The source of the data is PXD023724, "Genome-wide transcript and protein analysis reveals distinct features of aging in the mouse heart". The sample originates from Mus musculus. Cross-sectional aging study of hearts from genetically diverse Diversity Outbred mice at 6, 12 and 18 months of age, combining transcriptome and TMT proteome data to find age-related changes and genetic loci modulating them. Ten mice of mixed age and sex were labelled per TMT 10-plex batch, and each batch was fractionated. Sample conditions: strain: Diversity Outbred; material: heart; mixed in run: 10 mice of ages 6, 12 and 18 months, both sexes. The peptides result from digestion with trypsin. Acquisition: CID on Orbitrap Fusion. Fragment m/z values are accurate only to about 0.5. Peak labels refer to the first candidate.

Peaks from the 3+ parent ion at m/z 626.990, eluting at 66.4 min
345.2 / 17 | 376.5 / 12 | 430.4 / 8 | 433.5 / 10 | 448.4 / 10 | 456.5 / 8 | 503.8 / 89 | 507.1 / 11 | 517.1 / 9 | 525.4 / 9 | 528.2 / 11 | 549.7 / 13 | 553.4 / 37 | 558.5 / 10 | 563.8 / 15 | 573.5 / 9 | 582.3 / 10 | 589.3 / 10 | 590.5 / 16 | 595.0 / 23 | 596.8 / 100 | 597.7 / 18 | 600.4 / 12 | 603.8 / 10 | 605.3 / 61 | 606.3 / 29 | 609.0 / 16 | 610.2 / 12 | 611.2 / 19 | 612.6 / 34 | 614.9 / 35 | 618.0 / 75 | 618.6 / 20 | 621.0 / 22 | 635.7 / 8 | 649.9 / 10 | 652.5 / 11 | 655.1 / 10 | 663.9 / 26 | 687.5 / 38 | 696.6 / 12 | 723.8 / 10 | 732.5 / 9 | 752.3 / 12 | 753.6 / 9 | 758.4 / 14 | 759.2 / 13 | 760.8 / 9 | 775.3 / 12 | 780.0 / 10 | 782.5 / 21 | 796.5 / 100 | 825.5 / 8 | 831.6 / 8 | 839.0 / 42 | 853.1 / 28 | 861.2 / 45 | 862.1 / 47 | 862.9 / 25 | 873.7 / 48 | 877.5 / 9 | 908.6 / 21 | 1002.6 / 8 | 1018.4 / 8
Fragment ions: nothing assigned
Call: unidentified